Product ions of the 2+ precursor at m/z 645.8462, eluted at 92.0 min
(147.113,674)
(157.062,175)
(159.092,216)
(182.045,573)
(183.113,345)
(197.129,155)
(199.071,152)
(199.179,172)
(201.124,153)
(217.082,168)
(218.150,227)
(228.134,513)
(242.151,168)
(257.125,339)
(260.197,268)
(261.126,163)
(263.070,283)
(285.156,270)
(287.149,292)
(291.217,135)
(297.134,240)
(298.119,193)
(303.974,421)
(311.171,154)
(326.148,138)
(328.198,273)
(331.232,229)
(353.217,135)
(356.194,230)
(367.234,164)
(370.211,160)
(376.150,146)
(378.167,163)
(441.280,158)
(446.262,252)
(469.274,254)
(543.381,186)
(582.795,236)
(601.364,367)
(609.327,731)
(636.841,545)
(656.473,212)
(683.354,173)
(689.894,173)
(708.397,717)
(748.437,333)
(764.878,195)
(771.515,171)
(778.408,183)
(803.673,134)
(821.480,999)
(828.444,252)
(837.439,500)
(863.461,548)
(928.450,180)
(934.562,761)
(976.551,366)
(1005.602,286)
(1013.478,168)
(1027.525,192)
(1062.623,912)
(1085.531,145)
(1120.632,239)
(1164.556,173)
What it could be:
1. QWIDFGGNLIK: 99%
Elemental formula: C61H91N15O16; Mass error: +0.8 ppm; Backbone bonds with an ion: 6 of 10; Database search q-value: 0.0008; Source protein: RNA binding motif protein 12B (RBM12B, A0ABI0NWG1); Protein positions: 232-242; Stretches of unproven order: Q1-W2, G6-L9
Interpreted peaks: 147.113 (y1 +K), 260.197 (y2 +I), 601.364 (y6), 748.437 (y7 +F), 863.461 (y8 +D), 976.551 (y9 +I), 297.134 (b2-H2O), 298.119 (b2-NH3), 1013.478 (b9-H2O), 287.149 (a2), 636.841 (parent-H2O++), 159.092 (W immonium)
Apparently also in the isolation window: GAVGALLVYDIAK/2 at m/z 645.38, with 218.150 (y2), 228.134 (b3), 285.156 (b4), 331.232 (y3), 356.194 (b5), 446.262 (y4), 469.274 (b6), 609.327 (y5), 708.397 (y6), 821.480 (y7), 934.562 (y8), 1005.602 (y9), 1062.623 (y10)

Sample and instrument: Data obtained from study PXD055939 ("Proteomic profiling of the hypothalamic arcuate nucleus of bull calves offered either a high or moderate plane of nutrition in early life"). Origin (species): Bos taurus. The sample: material: hypothalamic arcuate nucleus. The protease used was trypsin. Acquisition: HCD on Q Exactive HF.